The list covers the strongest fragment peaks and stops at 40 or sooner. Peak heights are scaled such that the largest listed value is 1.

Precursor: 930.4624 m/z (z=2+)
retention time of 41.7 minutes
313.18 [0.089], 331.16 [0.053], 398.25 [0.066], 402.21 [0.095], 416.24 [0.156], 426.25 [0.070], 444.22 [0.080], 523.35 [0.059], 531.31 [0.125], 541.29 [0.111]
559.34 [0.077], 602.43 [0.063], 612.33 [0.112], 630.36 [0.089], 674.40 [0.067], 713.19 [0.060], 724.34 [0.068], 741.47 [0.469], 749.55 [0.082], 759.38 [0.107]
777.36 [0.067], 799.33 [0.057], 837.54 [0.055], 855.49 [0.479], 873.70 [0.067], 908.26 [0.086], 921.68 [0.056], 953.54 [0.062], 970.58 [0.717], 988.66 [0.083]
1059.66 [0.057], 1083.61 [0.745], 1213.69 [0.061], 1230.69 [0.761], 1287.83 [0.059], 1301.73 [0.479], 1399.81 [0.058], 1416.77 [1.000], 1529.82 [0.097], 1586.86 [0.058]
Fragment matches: 402.21 is y3 +NLR; 531.31 is y4 +E; 741.47 is y6 +PI; 855.49 is y7 +N; 970.58 is y8 +D; 1083.61 is y9 +I; 1230.69 is y10 +F; 1301.73 is y11 +A; 1416.77 is y12 +D; 1529.82 is y13 +I; 1586.86 is y14 +G; 331.16 is b4; 444.22 is b5 +I; 559.34 is b6 +D; 630.36 is b7 +A; 777.36 is b8 +F; 724.34 is y6-NH3; 837.54 is y7-H2O; 953.54 is y8-NH3; 1213.69 is y10-NH3; 1399.81 is y12-NH3; 313.18 is b4-H2O; 426.25 is b5-H2O; 541.29 is b6-H2O; 612.33 is b7-H2O; 759.38 is b8-H2O; 416.24 is a5; 602.43 is a7; 921.68 is precursor-H2O 2+
Top candidate: N(+0.98)GTGIDAFIDNPIENLR, probability 90%
Mods: deamidation on N1
Molecular formula: C80H126N22O29
Calculated monoisotopic mass: 1858.9061 Da
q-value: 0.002
Neutral mass: 1858.910 Da

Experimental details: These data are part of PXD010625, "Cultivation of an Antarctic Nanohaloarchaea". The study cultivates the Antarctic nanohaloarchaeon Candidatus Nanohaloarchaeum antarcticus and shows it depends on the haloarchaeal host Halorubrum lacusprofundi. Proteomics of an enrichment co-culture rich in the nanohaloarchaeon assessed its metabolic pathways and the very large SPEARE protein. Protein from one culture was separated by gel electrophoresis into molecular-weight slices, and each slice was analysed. Enzyme: trypsin. Instrument for these spectra: Orbitrap Fusion Lumos. Fragments were measured at unit resolution, so match them within 0.5 m/z.